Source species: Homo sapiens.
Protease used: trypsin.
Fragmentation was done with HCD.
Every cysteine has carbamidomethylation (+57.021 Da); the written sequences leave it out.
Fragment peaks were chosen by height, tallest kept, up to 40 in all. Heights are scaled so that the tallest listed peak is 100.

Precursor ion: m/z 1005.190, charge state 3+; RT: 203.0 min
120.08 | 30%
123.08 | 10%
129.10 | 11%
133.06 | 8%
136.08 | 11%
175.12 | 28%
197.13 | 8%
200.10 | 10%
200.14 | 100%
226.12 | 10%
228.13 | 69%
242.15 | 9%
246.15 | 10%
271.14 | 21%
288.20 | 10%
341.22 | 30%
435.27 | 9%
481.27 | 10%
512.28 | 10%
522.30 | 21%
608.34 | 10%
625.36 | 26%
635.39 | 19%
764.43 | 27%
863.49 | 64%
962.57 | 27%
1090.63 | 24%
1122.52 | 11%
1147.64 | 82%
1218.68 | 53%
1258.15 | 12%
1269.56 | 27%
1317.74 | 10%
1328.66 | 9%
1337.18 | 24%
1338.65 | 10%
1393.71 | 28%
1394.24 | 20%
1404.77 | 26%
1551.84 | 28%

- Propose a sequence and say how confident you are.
  NILSASSTYFHQLFSVAGQVVELSFIR, probability 0.99

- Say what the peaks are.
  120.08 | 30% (Imm-F)
123.08 | 10% (unknown)
129.10 | 11% (unknown)
133.06 | 8% (unknown)
136.08 | 11% (Imm-Y)
175.12 | 28% (y1)
197.13 | 8% (unknown)
200.10 | 10% (unknown)
200.14 | 100% (a2)
226.12 | 10% (unknown)
228.13 | 69% (b2)
242.15 | 9% (int QL)
246.15 | 10% (unknown)
271.14 | 21% (unknown)
288.20 | 10% (y2)
341.22 | 30% (b3)
435.27 | 9% (y3)
481.27 | 10% (b5-H2O)
512.28 | 10% (unknown)
522.30 | 21% (y4)
608.34 | 10% (unknown)
625.36 | 26% (unknown)
635.39 | 19% (y5)
764.43 | 27% (y6)
863.49 | 64% (y7)
962.57 | 27% (y8)
1090.63 | 24% (y9)
1122.52 | 11% (unknown)
1147.64 | 82% (y10)
1218.68 | 53% (y11)
1258.15 | 12% (y22^2+)
1269.56 | 27% (unknown)
1317.74 | 10% (y12)
1328.66 | 9% (y24-NH3^2+)
1337.18 | 24% (y24^2+)
1338.65 | 10% (unknown)
1393.71 | 28% (y25^2+)
1394.24 | 20% (unknown)
1404.77 | 26% (y13)
1551.84 | 28% (y14)